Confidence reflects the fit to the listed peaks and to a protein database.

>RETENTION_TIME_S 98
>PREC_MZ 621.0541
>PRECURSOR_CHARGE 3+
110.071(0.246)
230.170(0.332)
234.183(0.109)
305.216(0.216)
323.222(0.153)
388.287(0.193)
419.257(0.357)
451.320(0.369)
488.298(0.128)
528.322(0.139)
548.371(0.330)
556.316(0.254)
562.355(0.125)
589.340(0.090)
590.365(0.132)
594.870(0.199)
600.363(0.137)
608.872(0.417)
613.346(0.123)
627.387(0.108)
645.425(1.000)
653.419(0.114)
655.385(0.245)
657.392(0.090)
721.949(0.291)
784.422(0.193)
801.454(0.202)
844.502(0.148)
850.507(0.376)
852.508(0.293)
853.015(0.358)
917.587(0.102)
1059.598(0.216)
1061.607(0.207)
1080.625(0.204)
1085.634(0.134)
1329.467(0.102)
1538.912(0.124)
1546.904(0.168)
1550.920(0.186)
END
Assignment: [TMTpro]-NHVEK[TMTpro]PPK[TMTpro]
ID confidence: 0.99
Also possible: none
PTMs: a TMTpro tag on the N-terminus, a TMTpro tag on K5 and a TMTpro tag on K8; Theoretical neutral mass: 1860.1403 Da; Precursor error: +0.1 ppm; Species: Homo sapiens; Specificity: one end was not made by the enzyme; Order not fixed by the main ion series: none
Ions assigned: 451.320 is y1, 548.371 is y2, 645.425 is y3, 323.222 is y3(2+), 653.419 is y6(2+), 721.949 is y7(2+), 419.257 is b1, 556.316 is b2, 655.385 is b3, 784.422 is b4, 608.872 is b5(2+), 657.392 is b6(2+), 600.363 is b5-NH3(2+), 528.322 is a2, 627.387 is a3, 562.355 is int. EK[TMTpro], 110.071 is imm(H), 305.216 is tag ion

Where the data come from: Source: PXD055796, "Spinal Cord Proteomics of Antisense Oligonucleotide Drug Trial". The sample originates from Homo sapiens. Digestion protease: trypsin. These are HCD spectra acquired on Orbitrap Astral.